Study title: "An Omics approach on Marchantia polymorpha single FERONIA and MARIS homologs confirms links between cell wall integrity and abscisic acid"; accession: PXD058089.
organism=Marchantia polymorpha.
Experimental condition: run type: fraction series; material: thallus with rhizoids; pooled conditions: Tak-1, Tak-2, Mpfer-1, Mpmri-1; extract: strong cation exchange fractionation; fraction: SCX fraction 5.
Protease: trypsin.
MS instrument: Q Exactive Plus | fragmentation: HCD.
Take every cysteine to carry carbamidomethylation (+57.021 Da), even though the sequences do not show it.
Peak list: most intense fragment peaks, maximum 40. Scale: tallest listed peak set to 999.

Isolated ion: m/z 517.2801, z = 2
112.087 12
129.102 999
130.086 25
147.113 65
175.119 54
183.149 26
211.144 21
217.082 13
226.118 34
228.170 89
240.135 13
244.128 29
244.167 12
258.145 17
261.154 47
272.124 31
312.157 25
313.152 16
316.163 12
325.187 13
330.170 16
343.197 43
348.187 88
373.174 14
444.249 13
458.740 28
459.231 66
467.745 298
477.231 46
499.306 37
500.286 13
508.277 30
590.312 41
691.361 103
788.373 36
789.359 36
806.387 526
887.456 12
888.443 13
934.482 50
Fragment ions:
m/z 147.113: y1 +K
m/z 261.154: y2 +N
m/z 348.187: y3 +S
m/z 477.231: y4 +E
m/z 590.312: y5 +L
m/z 691.361: y6 +T
m/z 806.387: y7 +D
m/z 934.482: y8 +K
m/z 467.745: y8++
m/z 228.170: b2 +VK
m/z 343.197: b3 +D
m/z 444.249: b4 +T
m/z 129.102: y1-H2O
m/z 130.086: y1-NH3
m/z 244.128: y2-NH3
m/z 788.373: y7-H2O
m/z 789.359: y7-NH3
m/z 458.740: y8-H2O++
m/z 459.231: y8-NH3++
m/z 211.144: b2-NH3
m/z 325.187: b3-H2O
m/z 508.277: precursor-H2O++
m/z 217.082: int DT
Candidate sequences: {"VKDTLESNK": "firm, 99%"}
Mods: none
Formula: C43H76N12O17
Mass error: +0.5 ppm
Intensity explained: 88%
Backbone bonds with an ion: 8 of 8
Observed mass: 1032.546 Da
Order not shown by the fragments: none